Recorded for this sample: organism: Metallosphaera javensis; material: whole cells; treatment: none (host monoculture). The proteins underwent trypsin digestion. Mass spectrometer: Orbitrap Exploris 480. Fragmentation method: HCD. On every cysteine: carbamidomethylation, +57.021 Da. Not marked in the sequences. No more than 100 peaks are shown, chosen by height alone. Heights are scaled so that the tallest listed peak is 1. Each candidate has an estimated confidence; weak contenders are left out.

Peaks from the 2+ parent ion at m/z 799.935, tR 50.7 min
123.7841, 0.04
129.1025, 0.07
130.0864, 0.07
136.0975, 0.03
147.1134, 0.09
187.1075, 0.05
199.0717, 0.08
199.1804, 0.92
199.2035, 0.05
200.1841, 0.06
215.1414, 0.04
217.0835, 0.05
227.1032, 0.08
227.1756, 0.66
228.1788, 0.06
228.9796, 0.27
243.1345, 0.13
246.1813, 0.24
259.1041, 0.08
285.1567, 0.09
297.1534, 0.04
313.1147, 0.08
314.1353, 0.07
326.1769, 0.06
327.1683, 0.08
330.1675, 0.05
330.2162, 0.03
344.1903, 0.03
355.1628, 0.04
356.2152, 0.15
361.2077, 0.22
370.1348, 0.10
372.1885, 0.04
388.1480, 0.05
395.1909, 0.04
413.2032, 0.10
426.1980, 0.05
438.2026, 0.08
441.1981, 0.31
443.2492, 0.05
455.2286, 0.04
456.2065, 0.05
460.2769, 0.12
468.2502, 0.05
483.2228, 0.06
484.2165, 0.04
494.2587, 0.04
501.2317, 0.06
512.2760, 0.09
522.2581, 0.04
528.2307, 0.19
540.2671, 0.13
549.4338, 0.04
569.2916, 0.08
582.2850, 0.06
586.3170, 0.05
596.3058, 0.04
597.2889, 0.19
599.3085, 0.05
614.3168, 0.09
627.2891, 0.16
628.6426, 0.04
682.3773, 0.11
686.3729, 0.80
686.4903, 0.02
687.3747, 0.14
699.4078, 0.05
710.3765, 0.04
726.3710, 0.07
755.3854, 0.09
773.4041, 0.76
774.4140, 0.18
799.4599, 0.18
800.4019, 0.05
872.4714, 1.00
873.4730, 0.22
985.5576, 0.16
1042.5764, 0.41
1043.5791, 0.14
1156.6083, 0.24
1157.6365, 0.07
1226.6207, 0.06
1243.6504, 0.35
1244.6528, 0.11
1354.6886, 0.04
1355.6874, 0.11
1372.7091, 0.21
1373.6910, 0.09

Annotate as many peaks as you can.
147.1134 y1
246.1813 y2
361.2077 y3
460.2769 y4
686.3729 y6
773.4041 y7
872.4714 y8
985.5576 y9
1042.5764 y10
1156.6083 y11
1243.6504 y12
1372.7091 y13
227.1756 b2
356.2152 b3
443.2492 b4
614.3168 b6
129.1025 y1-H2O
130.0864 y1-NH3
755.3854 y7-H2O
1226.6207 y12-NH3
1354.6886 y13-H2O
540.2671 b5-NH3
596.3058 b6-H2O
597.2889 b6-NH3
710.3765 b7-NH3
199.1804 a2
586.3170 a6
187.1075 internal-VS
199.0717 internal-ES-H2O
215.1414 internal-LE-CO
217.0835 internal-ES
227.1032 internal-PE
243.1345 internal-LE
259.1041 internal-SNG
285.1567 internal-NGI
314.1353 internal-SPE
330.1675 internal-LES
372.1885 internal-SNGI
388.1480 internal-ESNG
413.2032 internal-VSPE
441.1981 internal-PEVD
200.1841 a2 13C
228.1788 b2 13C
687.3747 y6 13C
774.4140 y7 13C
873.4730 y8 13C
1043.5791 y10 13C
1244.6528 y12 13C

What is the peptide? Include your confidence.
LLESNGIVSPEVDVK
Confidence in the match: 99%

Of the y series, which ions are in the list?
y1, y2, y3, y4, y6, y7, y8, y9, y10, y11, y12 and y13.

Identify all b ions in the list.
b2, b3, b4 and b6.